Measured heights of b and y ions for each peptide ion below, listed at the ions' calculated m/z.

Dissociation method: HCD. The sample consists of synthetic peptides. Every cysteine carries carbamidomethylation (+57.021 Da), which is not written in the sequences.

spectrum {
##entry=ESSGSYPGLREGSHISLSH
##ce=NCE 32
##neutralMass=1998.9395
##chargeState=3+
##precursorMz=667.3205
mass,RA,ion
156.077,41.11,y1
217.082,7.48,b2
243.109,25.02,y2
347.188,2.66,y6++
356.193,5.31,y3
390.704,1.25,y7++
419.214,0.73,y8++
443.225,20.96,y4
556.309,7.43,y5
561.786,1.42,y10++
618.328,3.81,y11++
646.839,10.99,y12++
695.365,100.00,y13++
776.897,21.12,y14++
780.400,1.46,y7
820.413,12.47,y15++
848.924,18.36,y16++
892.440,25.49,y17++
935.956,4.46,y18++
1235.649,3.16,y11
1389.723,3.11,y13
}

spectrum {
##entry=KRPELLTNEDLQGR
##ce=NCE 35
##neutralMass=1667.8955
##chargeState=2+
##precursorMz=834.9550
mass,RA,ion
175.119,44.24,y1
232.140,8.66,y2
285.203,60.89,b2
360.199,6.23,y3
473.283,100.00,y4
511.299,13.16,b4
523.267,6.22,y9++
541.304,4.19,b9++
588.310,18.40,y5
598.817,18.01,b10++
717.353,6.63,y6
737.467,10.41,b6
770.908,19.54,y13++
831.396,10.35,y7
932.443,25.05,y8
1045.527,16.30,y9
1158.611,21.09,y10
1196.627,61.52,b10
1384.707,65.97,y12
}

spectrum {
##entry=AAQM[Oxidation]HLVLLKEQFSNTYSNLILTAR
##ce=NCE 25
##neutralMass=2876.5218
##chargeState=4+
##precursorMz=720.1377
mass,RA,ion
136.074,40.01,imm Y
143.081,0.89,b2
175.119,4.11,y1
230.648,1.85,y4++
246.156,6.32,y2
287.190,4.86,y5++
343.732,1.35,y6++
347.204,27.49,y3
384.197,2.04,b7++
400.753,1.71,y7++
440.739,2.32,b8++
444.269,3.05,y8++
460.288,100.00,y4
538.289,2.36,b14+++
573.372,85.40,y5
576.303,1.92,b15+++
609.986,18.99,b16+++
625.850,1.17,b11++
668.318,4.23,b6
686.456,15.01,y6
689.879,5.75,b12++
693.351,7.57,b18+++
731.365,3.36,b19+++
763.413,10.18,b13++
767.387,8.90,b7
769.060,24.88,b20+++
800.499,17.04,y7
806.929,3.66,b14++
844.449,3.51,b22+++
863.951,12.28,b15++
880.471,5.36,b8
887.531,32.98,y8
914.475,25.17,b16++
993.555,12.16,b9
996.006,6.87,b17++
1039.522,5.18,b18++
1050.594,5.21,y9
1096.544,29.22,b19++
1153.086,12.29,b20++
}

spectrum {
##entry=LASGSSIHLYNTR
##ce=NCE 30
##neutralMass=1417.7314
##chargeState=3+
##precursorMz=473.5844
mass,RA,ion
175.119,10.28,y1
185.128,40.60,b2
276.167,3.45,y2
390.210,8.42,y3
402.212,21.00,y6++
458.754,8.68,y7++
502.270,8.55,y8++
545.786,17.44,y9++
553.273,20.64,y4
574.296,22.44,y10++
617.812,100.00,y11++
622.817,5.41,b12++
653.331,50.24,y12++
666.357,28.34,y5
803.416,45.95,y6
}